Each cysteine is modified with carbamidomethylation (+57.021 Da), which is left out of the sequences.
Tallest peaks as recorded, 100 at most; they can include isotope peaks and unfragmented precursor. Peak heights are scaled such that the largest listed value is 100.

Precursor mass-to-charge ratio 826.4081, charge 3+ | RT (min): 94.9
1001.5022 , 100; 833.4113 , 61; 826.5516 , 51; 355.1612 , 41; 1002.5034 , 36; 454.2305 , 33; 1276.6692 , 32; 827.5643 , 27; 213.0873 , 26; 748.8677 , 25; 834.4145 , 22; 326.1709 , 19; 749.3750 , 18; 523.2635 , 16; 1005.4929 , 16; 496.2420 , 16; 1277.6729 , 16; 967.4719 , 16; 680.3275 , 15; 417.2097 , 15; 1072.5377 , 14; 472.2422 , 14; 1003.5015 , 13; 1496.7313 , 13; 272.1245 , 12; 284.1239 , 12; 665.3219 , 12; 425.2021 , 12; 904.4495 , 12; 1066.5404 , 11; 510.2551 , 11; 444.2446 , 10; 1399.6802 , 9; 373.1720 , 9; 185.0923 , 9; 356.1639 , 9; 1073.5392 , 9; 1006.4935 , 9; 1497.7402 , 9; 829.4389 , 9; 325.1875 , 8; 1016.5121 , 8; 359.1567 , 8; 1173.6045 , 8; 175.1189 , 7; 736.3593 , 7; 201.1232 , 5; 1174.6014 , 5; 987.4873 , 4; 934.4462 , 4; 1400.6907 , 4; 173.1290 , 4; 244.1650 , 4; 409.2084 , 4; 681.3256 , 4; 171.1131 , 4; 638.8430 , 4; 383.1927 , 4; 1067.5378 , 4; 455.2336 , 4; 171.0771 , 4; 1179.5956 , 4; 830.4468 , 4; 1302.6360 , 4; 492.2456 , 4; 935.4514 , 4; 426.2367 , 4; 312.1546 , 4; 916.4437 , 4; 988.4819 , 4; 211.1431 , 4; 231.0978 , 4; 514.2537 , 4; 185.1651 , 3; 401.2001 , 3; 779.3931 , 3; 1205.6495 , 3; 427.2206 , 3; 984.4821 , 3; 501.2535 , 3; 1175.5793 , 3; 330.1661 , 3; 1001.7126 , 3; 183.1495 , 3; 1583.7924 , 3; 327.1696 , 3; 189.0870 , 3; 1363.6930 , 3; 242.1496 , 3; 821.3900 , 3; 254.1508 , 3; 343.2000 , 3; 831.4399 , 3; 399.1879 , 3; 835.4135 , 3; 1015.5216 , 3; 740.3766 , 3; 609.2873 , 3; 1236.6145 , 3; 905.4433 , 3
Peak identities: 175.1189: y1 | 665.3219: y6 | 736.3593: y7 | 833.4113: y8 | 417.2097: y8^2+ | 904.4495: y9 | 1001.5022: y10 | 501.2535: y10^2+ | 1072.5377: y11 | 1302.6360: y13 | 1399.6802: y14 | 1496.7313: y15 | 748.8677: y15^2+ | 272.1245: b3 | 373.1720: b4 | 472.2422: b5 | 984.4821: y10-NH3 | 492.2456: y10-H2O^2+ | 355.1612: b4-H2O | 454.2305: b5-H2O | 779.3931: b8-H2O | 444.2446: a5 | 171.0771: int(TS-H2O) | 173.1290: int(TV-CO) | 183.1495: int(LP-CO) | 185.0923: int(PS) | 189.0870: int(TS) | 201.1232: int(TV) | 211.1431: int(LP) | 213.0873: int(PD) | 231.0978: int(ET) | 312.1546: int(VPD) | 326.1709: int(PDL) | 330.1661: int(ETV) | 383.1927: int(SPPT) | 399.1879: int(PTEA) | 401.2001: int(AETV) | 425.2021: int(PPTE) | 427.2206: int(ETVP) | 496.2420: int(PPTEA) | 510.2551: int(PDLPS) | 609.2873: int(PSPPTE) | 356.1639: b4-H2O 13C | 455.2336: b5-H2O 13C | 749.3750: y15^2+ 13C | 834.4145: y8 13C | 835.4135: y8 13C2 | 1002.5034: y10 13C | 1003.5015: y10 13C2 | 1073.5392: y11 13C | 1400.6907: y14 13C | 1497.7402: y15 13C
Suggested sequence: AAETVPDLPSPPTEAPAPASNTSTR (99%)
Modified residues: none
Elemental formula: C105H169N29O40
Cleavages seen: 13 of 24
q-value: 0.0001
Precursor neutral mass: 2476.202 Da

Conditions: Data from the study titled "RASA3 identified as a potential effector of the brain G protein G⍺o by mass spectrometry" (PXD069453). Organism(s): Mus musculus. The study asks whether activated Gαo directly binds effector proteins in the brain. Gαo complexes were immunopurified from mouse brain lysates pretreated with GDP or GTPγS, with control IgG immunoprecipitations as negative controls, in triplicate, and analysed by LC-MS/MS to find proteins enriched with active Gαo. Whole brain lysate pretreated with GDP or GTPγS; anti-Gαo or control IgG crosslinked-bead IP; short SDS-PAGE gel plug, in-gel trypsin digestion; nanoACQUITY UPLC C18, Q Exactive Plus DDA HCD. Recorded for this sample: material: whole brain lysate immunoprecipitate; treatment: control IgG IP; extract: gel plug in-gel tryptic digest. The digest was prepared with trypsin. Note that the instrument was Q Exactive Plus.